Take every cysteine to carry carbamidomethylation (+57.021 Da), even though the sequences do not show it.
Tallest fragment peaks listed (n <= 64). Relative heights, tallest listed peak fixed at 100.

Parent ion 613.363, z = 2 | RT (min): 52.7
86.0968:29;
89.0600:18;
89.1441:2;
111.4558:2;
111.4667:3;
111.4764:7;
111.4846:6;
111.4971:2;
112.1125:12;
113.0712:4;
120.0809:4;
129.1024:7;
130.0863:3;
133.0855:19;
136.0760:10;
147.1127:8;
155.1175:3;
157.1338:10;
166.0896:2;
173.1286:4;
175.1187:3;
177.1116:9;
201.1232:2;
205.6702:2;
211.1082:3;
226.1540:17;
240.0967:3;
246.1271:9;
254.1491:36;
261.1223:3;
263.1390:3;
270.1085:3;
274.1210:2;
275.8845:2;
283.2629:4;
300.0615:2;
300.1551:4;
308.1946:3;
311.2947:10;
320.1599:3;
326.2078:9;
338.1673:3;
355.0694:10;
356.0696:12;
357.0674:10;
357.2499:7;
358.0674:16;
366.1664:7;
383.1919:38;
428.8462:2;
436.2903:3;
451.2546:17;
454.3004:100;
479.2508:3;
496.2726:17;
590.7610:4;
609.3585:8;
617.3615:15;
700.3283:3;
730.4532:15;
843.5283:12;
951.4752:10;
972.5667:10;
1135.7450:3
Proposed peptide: (+26)-LNEILYPPLK, strong, 90%
Calculated monoisotopic mass: 1224.7118 Da | Intensity explained: 59% | Cleavages seen: 7 of 9 | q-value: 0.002 | Residues the ladder does not order: L1-N2, P8-L9
Peak assignments:
86.0968:29 = imm. L/I;
89.0600:18 = ?;
89.1441:2 = ?;
111.4558:2 = ?;
111.4667:3 = ?;
111.4764:7 = ?;
111.4846:6 = ?;
111.4971:2 = ?;
112.1125:12 = a1;
113.0712:4 = ?;
120.0809:4 = ?;
129.1024:7 = y1-H2O;
130.0863:3 = y1-NH3;
133.0855:19 = ?;
136.0760:10 = imm. Y;
147.1127:8 = y1;
155.1175:3 = ?;
157.1338:10 = ?;
166.0896:2 = ?;
173.1286:4 = ?;
175.1187:3 = ?;
177.1116:9 = ?;
201.1232:2 = ?;
205.6702:2 = ?;
211.1082:3 = ?;
226.1540:17 = a2;
240.0967:3 = ?;
246.1271:9 = ?;
254.1491:36 = b2;
261.1223:3 = int. YP;
263.1390:3 = ?;
270.1085:3 = ?;
274.1210:2 = ?;
275.8845:2 = ?;
283.2629:4 = ?;
300.0615:2 = ?;
300.1551:4 = ?;
308.1946:3 = int. PPL;
311.2947:10 = ?;
320.1599:3 = ?;
326.2078:9 = ?;
338.1673:3 = ?;
355.0694:10 = ?;
356.0696:12 = ?;
357.0674:10 = ?;
357.2499:7 = y3;
358.0674:16 = ?;
366.1664:7 = b3-NH3;
383.1919:38 = b3;
428.8462:2 = ?;
436.2903:3 = y4-H2O;
451.2546:17 = ?;
454.3004:100 = y4;
479.2508:3 = b4-NH3;
496.2726:17 = b4;
590.7610:4 = ?;
609.3585:8 = b5;
617.3615:15 = y5;
700.3283:3 = ?;
730.4532:15 = y6;
843.5283:12 = y7;
951.4752:10 = ?;
972.5667:10 = y8;
1135.7450:3 = ?

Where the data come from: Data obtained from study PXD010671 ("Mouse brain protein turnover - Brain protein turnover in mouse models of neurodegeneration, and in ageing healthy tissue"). The sample was taken from Mus musculus. Recorded for this sample: medium: heavy lysine (13C6-lysine) diet. Enzyme used for proteolysis: trypsin. Measured on Q Exactive (HCD).